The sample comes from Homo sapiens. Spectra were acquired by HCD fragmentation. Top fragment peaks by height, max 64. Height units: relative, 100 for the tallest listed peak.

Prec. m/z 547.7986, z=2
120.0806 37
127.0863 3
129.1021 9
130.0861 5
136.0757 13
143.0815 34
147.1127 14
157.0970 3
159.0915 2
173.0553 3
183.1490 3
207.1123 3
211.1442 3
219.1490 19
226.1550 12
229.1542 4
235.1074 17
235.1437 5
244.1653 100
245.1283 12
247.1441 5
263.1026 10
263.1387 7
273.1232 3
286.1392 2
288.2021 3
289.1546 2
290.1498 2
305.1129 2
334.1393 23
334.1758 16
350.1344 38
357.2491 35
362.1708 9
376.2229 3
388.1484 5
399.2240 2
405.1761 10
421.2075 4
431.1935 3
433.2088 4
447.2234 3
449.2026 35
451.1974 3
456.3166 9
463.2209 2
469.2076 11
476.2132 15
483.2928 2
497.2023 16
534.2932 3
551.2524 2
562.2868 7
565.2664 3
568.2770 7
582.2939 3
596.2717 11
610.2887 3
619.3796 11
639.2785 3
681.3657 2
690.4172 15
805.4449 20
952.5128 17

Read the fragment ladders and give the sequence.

For precursor m/z 547.7986 and charge 2+: neutral mass 1093.583 Da.

y ions in order from the C-terminus, measured from water plus a proton (19.018):
y1 147.1127: +128.0949 = K
y2 244.1653: +97.0526 = P
y3 357.2491: +113.0838 = L/I
y4 456.3166: +99.0675 = V
y5 619.3796: +163.0630 = Y
y6 690.4172: +71.0376 = A
y7 805.4449: +115.0277 = D
y8 952.5128: +147.0679 = F
Delta mass, final y ion to intact peptide (MH+): 142.08 = a mass that would fit A + A

b-ion ladder, read starting at the N-terminus, from a single proton (1.007):
b 143.0815: +142.0742 = a mass that would fit A + A
b 290.1498: +147.0683 = F
b 405.1761: +115.0263 = D
b 476.2132: +71.0371 = A
b 639.2785: +163.0653 = Y

So far the sequence reads [gap 142.0742]FDAYVLPK, with masses in place of the unread parts. Leu and Ile weigh the same, so both are written L.

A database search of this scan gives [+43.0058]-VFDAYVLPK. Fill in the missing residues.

[+43.0058]-V weighs 142.074, for the gap of 142.0742.
Whole peptide: calculated 1093.581 Da, measured 1093.583.

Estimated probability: 99%
Fragment assignments: 120.0806 -> immonium F | 129.1021 -> y1-18 | 130.0861 -> y1-17 | 136.0757 -> immonium Y | 143.0815 -> b1 | 147.1127 -> y1 | 183.1490 -> internal-LP-28 | 207.1123 -> internal-AY-28 | 211.1442 -> internal-LP | 226.1550 -> y2-18 | 235.1074 -> internal-AY | 235.1437 -> internal-YV-28 | 244.1653 -> y2 | 263.1026 -> internal-FD | 263.1387 -> internal-YV | 290.1498 -> b2 | 334.1393 -> internal-FDA | 334.1758 -> internal-AYV | 350.1344 -> internal-DAY | 357.2491 -> y3 | 376.2229 -> internal-YVL | 405.1761 -> b3 | 449.2026 -> internal-DAYV | 456.3166 -> y4 | 476.2132 -> b4 | 497.2023 -> internal-FDAY | 619.3796 -> y5 | 639.2785 -> b5 | 690.4172 -> y6 | 805.4449 -> y7 | 952.5128 -> y8